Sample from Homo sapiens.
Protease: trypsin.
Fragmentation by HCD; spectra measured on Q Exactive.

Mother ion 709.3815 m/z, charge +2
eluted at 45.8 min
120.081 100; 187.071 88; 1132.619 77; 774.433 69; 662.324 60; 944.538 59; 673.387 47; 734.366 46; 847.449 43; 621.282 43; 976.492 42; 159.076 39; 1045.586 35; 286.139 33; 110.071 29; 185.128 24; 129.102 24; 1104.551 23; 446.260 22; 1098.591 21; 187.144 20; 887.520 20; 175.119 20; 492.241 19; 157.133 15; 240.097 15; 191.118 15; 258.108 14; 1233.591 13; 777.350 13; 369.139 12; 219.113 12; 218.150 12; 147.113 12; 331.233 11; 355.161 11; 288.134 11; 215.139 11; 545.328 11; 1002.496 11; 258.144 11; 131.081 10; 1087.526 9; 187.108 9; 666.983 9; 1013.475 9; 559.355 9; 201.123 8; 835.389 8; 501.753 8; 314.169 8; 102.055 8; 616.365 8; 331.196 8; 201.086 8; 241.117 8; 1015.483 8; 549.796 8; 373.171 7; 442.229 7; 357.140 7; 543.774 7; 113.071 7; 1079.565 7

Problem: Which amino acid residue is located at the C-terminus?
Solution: Lysine, written K.

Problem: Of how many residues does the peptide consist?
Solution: 15 residues in total.

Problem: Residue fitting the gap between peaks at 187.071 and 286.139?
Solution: The gap comes to 99.068. The residue that fits is valine (V), residue mass 99.068.

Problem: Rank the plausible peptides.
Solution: DAVSTGLTGAVN[+0.9840]LAK
Estimated probability: 0.99

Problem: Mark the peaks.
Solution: y1-H2O (129.102), y1 (147.113), internal LA-CO (157.133), a2 (159.076), internal LA (185.128), b2 (187.071), internal VS (187.108), internal LT-CO (187.144), y2-NH3 (201.123), internal LT (215.139), y2 (218.150), a3 (258.144), b3 (286.139), y3 (331.233), b4-H2O (355.161), b4 (373.171), y4 (446.260), y5 (545.328), y6 (616.365), y7 (673.387), y8 (774.433), y9 (887.520), y10 (944.538), y11 (1045.586), b12 (1087.526), y12 (1132.619)

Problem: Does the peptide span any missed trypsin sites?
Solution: No missed cleavages.

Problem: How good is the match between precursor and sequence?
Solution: Using the theoretical m/z of 709.3803, one obtains an error of +1.7 ppm.

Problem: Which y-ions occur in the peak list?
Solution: y1, y2, y3, y4, y5, y6, y7, y8, y9, y10, y11 and y12.